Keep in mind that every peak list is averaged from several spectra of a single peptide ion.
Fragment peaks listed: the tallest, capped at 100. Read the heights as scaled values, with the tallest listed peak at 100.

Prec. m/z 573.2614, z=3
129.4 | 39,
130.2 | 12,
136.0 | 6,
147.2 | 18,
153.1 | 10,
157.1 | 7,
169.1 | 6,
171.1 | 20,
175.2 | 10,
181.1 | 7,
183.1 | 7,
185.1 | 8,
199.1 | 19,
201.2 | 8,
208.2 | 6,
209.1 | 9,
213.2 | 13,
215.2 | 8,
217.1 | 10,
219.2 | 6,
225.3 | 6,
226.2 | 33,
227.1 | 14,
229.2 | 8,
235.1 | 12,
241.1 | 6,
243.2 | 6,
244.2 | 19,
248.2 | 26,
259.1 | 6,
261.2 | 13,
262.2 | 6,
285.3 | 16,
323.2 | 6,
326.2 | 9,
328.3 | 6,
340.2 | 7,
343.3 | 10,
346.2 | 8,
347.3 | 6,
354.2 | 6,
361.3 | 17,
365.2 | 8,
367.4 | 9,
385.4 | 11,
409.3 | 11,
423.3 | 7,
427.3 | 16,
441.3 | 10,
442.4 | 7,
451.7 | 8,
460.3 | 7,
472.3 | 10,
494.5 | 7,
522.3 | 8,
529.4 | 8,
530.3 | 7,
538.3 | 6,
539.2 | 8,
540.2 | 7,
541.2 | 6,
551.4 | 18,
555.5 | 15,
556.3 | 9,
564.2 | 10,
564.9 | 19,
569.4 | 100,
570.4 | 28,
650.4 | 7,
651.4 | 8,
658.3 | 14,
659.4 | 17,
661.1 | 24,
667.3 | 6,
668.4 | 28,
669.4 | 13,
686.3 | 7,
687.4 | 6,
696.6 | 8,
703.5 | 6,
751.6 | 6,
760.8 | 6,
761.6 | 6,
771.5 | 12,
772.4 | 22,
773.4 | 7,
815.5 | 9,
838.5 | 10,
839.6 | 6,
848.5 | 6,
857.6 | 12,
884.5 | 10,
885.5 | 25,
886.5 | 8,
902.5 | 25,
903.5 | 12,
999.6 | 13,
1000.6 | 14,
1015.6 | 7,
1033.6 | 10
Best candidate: ENNSEEISM[+15.9949]VPSHTK [confident]
Modified residues: oxidation on M9 | Chemical formula: C69H112N20O29S | Explained intensity: 33% | Cleavages seen: 10 of 14 | Residues whose order the peaks leave open: E1-N2, N3-E6
Interpreted peaks: 147.2: y1 | 248.2: y2 | 385.4: y3 | 472.3: y4 | 569.4: y5 | 285.3: y5(2+) | 668.4: y6 | 815.5: y7 | 902.5: y8 | 1015.6: y9 | 244.2: b2 | 703.5: b6 | 650.4: y6-18 | 651.4: y6-17 | 226.2: b2-18 | 340.2: b3-18 | 686.3: b6-17 | 658.3: b12-18(2+) | 570.4: y5 isotope | 669.4: y6 isotope

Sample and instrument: The analysed material came from Zea mays. Fragmentation technique: HCD. Fragments were measured at unit resolution, so match them within 0.5 m/z.